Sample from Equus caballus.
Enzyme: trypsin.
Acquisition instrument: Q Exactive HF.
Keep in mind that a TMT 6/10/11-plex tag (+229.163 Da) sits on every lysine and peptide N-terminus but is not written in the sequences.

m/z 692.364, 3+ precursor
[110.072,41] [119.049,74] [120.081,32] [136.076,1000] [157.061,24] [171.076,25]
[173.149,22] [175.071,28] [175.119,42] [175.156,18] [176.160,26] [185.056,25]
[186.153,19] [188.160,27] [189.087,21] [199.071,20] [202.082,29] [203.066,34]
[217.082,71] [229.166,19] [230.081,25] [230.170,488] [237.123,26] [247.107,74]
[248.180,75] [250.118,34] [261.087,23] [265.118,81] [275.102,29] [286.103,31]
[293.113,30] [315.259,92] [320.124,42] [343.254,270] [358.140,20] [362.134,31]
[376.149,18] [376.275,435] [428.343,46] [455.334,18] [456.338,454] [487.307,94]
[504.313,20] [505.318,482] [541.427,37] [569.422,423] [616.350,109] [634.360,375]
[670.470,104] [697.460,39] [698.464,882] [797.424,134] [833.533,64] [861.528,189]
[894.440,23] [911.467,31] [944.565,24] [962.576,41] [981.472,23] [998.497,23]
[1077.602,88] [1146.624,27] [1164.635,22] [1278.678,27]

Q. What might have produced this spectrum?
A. LLLEYTDSNYEEK
ID confidence: 99%
Other contenders: none close

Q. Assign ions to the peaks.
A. y1 376.275, y2 505.318, y3 634.360, y4 797.424, y5 911.467, y6 998.497, b1 343.254, b2 456.338, b3 569.422, b4 698.464, b5 861.528, b6 962.576, b7 1077.602, b8 1164.635, b9 1278.678, y2-H2O 487.307, y3-H2O 616.350, y5-NH3 894.440, y6-NH3 981.472, b6-H2O 944.565, b8-H2O 1146.624, a1 315.259, a2 428.343, a3 541.427, a4 670.470, a5 833.533, internal DS-CO 175.071, internal DS-H2O 185.056, internal TD-CO 189.087, internal TD-H2O 199.071, internal SN 202.082, internal DS 203.066, internal TD 217.082, internal YT-CO 237.123, internal YT-H2O 247.107, internal YT 265.118, internal EY-H2O 275.102, internal EY 293.113, imm Y 136.076, intact tag 230.170

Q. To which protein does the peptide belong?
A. Glutathione S-transferase (A0A3Q2I9R9), residues 19 to 31; it is shared, with other genes numbering 5.